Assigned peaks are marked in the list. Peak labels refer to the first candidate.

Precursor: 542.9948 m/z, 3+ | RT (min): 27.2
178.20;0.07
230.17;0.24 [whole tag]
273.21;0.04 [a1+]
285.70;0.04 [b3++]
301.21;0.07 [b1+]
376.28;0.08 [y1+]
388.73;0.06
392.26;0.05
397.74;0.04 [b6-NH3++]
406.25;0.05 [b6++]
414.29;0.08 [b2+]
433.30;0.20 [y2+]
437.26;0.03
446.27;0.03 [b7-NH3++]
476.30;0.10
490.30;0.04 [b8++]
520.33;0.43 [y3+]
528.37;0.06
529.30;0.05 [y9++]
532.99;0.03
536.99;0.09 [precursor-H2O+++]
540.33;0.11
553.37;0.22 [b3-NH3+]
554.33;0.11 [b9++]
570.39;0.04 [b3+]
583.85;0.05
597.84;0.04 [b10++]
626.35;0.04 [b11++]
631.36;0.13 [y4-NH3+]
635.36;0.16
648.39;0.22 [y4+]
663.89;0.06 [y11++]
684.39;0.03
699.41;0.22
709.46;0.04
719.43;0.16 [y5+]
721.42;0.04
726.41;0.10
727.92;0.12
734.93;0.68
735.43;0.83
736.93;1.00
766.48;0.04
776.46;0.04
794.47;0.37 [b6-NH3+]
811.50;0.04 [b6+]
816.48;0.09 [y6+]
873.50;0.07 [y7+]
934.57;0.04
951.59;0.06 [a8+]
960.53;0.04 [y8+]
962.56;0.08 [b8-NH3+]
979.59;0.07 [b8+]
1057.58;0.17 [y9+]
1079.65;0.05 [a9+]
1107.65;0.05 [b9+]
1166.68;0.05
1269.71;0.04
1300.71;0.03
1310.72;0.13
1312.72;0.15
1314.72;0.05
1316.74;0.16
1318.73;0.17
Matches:
1) (+229.16)-ALRPSGPAQSGK(+229.16) (very high)
Modified residues: a TMT 6/10/11-plex tag on the N-terminus and a TMT 6/10/11-plex tag on K12
Calculated mass: 1625.9619 Da
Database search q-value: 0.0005
Precursor neutral mass: 1625.963 Da
Termini: one end was not made by the enzyme
Order not fixed by the main ion series: none

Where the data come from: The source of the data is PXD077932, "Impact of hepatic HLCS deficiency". Sample organism: Mus musculus. Sample details: run type: fraction series; material: liver; genotype: Hlcs floxed; time: 24 h fasted; tmt mix: eGFP-injected control and iCre-injected Hlcs liver knockout; fraction: 6. Proteins were digested with trypsin. Mass spectrometer: Orbitrap Fusion Lumos. Fragmentation method: HCD.